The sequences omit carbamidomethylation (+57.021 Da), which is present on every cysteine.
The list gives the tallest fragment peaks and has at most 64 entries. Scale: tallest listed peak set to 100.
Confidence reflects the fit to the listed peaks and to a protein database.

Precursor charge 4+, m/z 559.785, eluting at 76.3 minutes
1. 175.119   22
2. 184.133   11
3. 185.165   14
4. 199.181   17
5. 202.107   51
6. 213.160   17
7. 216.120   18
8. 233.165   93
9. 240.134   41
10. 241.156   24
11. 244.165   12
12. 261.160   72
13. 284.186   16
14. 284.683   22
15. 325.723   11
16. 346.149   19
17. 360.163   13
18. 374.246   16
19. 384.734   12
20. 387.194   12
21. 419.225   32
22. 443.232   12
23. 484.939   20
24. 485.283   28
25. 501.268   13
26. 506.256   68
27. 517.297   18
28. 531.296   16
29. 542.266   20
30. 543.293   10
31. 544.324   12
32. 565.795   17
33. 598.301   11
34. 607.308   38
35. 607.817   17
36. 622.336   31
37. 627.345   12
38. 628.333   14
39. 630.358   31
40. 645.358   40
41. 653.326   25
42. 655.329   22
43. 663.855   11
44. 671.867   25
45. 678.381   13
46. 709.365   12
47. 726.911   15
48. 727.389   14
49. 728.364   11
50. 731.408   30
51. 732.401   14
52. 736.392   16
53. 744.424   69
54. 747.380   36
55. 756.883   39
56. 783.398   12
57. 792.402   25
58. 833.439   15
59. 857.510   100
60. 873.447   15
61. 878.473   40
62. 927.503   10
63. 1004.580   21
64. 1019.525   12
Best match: W(ox)RYPSLSLHGIEGAFSGSGAK
Probability: 0.35
Observed mass: 2235.111 Da
Annotation:
419.23	y5
501.27	b8-18^2
506.26	y6
598.30	b10-18^2
607.31	b10^2
653.33	y7
663.86	b11^2
756.88	b13^2
783.40	b14-18^2
792.40	b14^2
1019.53	b8

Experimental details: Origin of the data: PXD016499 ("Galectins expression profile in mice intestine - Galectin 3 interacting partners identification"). The sample analysed here came from Mus musculus. Sample details: strain: C57BL/6; material: jejunum enterocytes. Proteins were proteolysed with trypsin. The data were collected using HCD fragmentation.